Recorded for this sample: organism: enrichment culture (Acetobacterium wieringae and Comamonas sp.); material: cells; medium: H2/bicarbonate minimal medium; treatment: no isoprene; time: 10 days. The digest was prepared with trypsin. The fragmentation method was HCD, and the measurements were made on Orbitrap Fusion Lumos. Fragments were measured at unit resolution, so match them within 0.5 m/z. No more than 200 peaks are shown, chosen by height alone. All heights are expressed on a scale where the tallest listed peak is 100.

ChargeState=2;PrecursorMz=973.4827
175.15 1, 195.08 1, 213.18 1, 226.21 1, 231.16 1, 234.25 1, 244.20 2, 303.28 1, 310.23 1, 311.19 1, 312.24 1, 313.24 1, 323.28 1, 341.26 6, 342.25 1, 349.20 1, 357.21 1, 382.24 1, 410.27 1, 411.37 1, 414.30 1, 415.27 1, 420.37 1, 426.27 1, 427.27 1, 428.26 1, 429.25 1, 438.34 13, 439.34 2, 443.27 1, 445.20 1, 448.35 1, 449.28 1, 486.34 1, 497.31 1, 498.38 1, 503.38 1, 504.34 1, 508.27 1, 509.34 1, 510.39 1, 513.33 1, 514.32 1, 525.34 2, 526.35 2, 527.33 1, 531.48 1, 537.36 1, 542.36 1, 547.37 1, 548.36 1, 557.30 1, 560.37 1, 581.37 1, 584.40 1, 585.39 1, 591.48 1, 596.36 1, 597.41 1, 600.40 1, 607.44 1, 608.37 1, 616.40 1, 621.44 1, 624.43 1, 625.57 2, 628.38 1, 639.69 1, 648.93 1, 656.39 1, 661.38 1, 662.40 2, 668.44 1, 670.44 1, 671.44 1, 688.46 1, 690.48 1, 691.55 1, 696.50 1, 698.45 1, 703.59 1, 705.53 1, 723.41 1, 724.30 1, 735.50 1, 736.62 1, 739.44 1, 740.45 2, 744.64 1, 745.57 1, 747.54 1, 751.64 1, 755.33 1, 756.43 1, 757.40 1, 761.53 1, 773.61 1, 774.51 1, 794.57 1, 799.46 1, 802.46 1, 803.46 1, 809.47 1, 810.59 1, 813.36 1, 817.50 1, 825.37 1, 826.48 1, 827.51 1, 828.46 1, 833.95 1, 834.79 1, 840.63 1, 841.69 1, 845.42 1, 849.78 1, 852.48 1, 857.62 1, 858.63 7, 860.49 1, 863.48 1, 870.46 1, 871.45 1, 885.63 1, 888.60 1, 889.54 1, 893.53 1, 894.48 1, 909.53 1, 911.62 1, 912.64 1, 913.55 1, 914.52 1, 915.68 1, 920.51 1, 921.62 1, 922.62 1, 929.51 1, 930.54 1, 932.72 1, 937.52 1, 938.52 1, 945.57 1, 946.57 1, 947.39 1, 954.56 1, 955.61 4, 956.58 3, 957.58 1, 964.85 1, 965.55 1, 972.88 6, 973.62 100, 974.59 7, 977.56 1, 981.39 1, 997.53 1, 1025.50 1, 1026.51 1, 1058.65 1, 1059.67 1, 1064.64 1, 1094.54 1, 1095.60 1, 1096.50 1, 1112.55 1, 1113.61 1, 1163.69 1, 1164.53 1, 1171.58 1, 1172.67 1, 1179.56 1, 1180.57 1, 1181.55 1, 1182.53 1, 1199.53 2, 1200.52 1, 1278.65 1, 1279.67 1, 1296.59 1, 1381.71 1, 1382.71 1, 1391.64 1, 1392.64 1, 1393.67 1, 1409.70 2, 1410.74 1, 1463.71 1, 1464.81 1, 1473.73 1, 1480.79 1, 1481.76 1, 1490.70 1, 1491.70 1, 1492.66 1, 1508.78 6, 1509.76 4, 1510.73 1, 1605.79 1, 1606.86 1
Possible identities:
#1 TEVDSNQNHSSPIVPPPK (confidence 99%)
Bonds covered: 12 of 17; Residues whose order the peaks leave open: T1-E2, V3-D4, S5-Q7, P17-K18
Fragment matches:
438.34 y4
858.63 y16 2+
1508.78 b14
341.26 y3
1509.76 b14 isotope
1409.70 b13
1199.53 b11
439.34 y4 isotope
244.20 y2
1480.79 a14
1491.70 b14-NH3
1410.74 b13 isotope
1025.50 b9
1181.55 b11-H2O
1112.55 b10
1200.52 b11 isotope
537.36 y5
1490.70 b14-H2O
921.62 y9
231.16 b2
1278.65 b12-H2O
312.24 b3-H2O
1492.66 b14-NH3 isotope
1392.64 b13-NH3
1026.51 b9 isotope
747.54 y7
514.32 b5-H2O
1058.65 y10
1172.67 y11
870.46 b8-H2O
1393.67 b13-NH3 isotope
628.38 b6-H2O
226.21 y2-H2O
757.40 b7-NH3
1094.54 b10-H2O
445.20 b4
1279.67 b12-H2O isotope
1391.64 b13-H2O
922.62 y9 isotope
323.28 y3-H2O
1113.61 b10 isotope
817.50 y8-NH3
1059.67 y10 isotope
1605.79 b15
1296.59 b12
1606.86 b15 isotope
213.18 b2-H2O